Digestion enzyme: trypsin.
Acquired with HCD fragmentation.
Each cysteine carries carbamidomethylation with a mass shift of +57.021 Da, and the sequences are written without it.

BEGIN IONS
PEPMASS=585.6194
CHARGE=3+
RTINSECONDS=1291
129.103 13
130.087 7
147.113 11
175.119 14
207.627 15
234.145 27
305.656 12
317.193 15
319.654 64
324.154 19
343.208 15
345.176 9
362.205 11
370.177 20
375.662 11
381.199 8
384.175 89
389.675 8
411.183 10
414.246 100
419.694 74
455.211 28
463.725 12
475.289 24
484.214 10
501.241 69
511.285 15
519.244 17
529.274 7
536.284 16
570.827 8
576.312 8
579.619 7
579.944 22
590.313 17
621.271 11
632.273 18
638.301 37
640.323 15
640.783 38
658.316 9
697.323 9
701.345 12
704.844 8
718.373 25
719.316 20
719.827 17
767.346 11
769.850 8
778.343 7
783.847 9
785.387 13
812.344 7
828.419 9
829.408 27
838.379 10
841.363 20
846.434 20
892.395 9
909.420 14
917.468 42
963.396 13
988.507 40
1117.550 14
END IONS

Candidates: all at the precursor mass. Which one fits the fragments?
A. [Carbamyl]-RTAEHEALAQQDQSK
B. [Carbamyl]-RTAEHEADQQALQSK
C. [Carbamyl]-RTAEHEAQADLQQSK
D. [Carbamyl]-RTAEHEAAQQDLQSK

D, namely [Carbamyl]-RTAEHEAAQQDLQSK. Totals of matched b and y ions: 14 for A, 16 for B, 16 for C and 22 for D.

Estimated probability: 99%
Ion assignments: [(384.175, "b6 2+"), (419.694, "b7 2+"), (501.241, "b4"), (319.654, "b5 2+"), (917.468, "y8"), (988.507, "y9"), (640.783, "b11 2+"), (638.301, "b5"), (455.211, "b8 2+"), (829.408, "y7-NH3"), (234.145, "y2"), (718.373, "y6"), (475.289, "y4"), (579.944, "p-NH3 3+"), (846.434, "y7"), (632.273, "b11-NH3 2+"), (590.313, "y5"), (519.244, "b9 2+"), (909.420, "b8"), (1117.550, "y10"), (129.103, "y1-H2O"), (701.345, "y6-NH3"), (375.662, "b6-NH3 2+"), (362.205, "y3"), (767.346, "b6"), (147.113, "y1"), (621.271, "b5-NH3"), (484.214, "b4-NH3"), (838.379, "b7"), (411.183, "b7-NH3 2+"), (828.419, "y7-H2O"), (892.395, "b8-NH3"), (345.176, "y3-NH3"), (697.323, "b12 2+"), (130.087, "y1-NH3"), (579.619, "p-H2O 3+")]